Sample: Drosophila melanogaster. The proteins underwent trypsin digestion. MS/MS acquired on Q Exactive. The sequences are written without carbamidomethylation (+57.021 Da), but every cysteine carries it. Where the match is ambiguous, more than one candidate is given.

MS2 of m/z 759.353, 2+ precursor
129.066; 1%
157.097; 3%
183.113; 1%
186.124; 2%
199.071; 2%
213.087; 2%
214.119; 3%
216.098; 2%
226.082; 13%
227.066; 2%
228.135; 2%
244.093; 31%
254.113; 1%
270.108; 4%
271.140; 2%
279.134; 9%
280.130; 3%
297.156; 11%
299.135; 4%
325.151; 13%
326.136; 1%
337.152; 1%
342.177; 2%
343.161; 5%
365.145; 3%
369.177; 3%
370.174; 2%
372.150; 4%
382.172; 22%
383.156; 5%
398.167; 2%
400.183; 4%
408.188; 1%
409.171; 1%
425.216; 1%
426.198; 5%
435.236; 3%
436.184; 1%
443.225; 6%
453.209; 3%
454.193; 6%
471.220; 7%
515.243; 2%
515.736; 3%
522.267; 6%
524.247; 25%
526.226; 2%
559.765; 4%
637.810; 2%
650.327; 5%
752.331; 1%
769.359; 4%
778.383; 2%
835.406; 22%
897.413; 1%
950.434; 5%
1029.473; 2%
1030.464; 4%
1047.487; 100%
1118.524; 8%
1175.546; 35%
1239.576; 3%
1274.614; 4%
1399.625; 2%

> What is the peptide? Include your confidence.
ENVGAPDGQQSRPY [near certain, 99%]

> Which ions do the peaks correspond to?
internal GA	129.066
internal VG	157.097
internal NV-CO	186.124
internal PD	213.087
internal NV	214.119
a2	216.098
b2-H2O	226.082
b2-NH3	227.066
internal VGA	228.135
b2	244.093
internal PDG	270.108
internal NVG	271.140
y2	279.134
b3-H2O	325.151
b3-NH3	326.136
internal NVGA	342.177
b3	343.161
b4-H2O	382.172
b4-NH3	383.156
internal PDGQ	398.167
b4	400.183
y3	435.236
a5	443.225
b5-H2O	453.209
b5-NH3	454.193
b5	471.220
y9-H2O²⁺	515.243
y9-NH3²⁺	515.736
y4	522.267
y9²⁺	524.247
internal PDGQQ	526.226
y10²⁺	559.765
y12²⁺	637.810
y5	650.327
y6	778.383
y7	835.406
y8	950.434
y9-H2O	1029.473
y9-NH3	1030.464
y9	1047.487
y10	1118.524
y11	1175.546
b12	1239.576
y12	1274.614

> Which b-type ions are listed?
b2, b3, b4, b5 and b12.

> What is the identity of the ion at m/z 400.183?
That's b4 at m/z 400.183, in other words the first 4 residues (ENVG), charge 1+.

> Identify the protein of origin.
LD07162p (vig, Q9V426), residues 178 to 191.